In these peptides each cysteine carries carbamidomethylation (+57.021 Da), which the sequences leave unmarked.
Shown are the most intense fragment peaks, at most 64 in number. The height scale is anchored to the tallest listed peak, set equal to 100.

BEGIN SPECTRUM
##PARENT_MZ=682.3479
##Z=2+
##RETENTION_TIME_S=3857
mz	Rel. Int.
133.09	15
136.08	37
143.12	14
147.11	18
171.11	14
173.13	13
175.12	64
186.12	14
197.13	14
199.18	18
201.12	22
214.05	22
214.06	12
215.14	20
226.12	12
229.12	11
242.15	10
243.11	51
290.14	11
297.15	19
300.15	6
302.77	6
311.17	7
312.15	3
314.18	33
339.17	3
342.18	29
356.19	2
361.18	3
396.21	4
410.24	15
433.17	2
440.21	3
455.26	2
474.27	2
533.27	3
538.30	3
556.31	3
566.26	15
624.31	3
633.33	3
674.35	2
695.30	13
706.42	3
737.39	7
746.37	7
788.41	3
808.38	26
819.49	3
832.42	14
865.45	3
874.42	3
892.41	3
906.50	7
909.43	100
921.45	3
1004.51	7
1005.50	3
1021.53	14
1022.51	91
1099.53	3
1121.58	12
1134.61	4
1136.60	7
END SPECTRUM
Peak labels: y1 175.12, y2 290.14, y4 566.26, y5 695.30, y6 808.38, y7 909.43, y8 1022.51, y9 1121.58, b3 243.11, b4 342.18, b5 455.26, b6 556.31, y7-NH3 892.41, y8-H2O 1004.51, b6-H2O 538.30, a4 314.18, internal-IT-H2O 197.13, internal-IT 215.14
Top hit: AGNVITLEFEDR [very high, 99%]
Modifications: none
Bond coverage: 8 of 11
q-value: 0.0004
Observed mass: 1362.681 Da

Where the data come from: Proteins were proteolysed with trypsin. The experiment used Q Exactive as its mass spectrometer.